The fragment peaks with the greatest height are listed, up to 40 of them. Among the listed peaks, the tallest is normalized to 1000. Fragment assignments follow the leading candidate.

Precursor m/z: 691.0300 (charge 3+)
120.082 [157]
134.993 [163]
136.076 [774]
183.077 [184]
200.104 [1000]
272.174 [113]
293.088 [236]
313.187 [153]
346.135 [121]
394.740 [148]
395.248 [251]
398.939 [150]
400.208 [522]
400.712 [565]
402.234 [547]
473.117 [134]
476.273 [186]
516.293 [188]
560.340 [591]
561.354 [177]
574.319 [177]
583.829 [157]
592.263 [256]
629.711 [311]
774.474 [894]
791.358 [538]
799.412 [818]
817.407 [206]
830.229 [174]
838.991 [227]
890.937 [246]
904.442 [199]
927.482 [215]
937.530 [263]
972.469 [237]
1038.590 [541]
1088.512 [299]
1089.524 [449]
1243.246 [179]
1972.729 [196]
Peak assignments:
560.340	y(5)
774.474	y(7)
937.530	y(8)
1038.590	y(9)
583.829	y(10)++
200.104	b(2)
313.187	b(3)
791.358	b(7)
904.442	b(8)
927.482	y(16)-NH3++
183.077	b(2)-NH3
136.076	Y immonium
Best hit: AQLDYEAIQTYTLTIQAK with an M+1 precursor [0.90]
Theoretical neutral mass: 2069.0681 Da
Share of listed intensity explained: 43%
From protein: Protocadherin beta-7 (PCDHB7, Q9Y5E2)
Observed mass: 2070.068 Da (M+1 peak)

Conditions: The sample was taken from Homo sapiens. The enzyme used for digestion was trypsin. Fragmentation was carried out by HCD.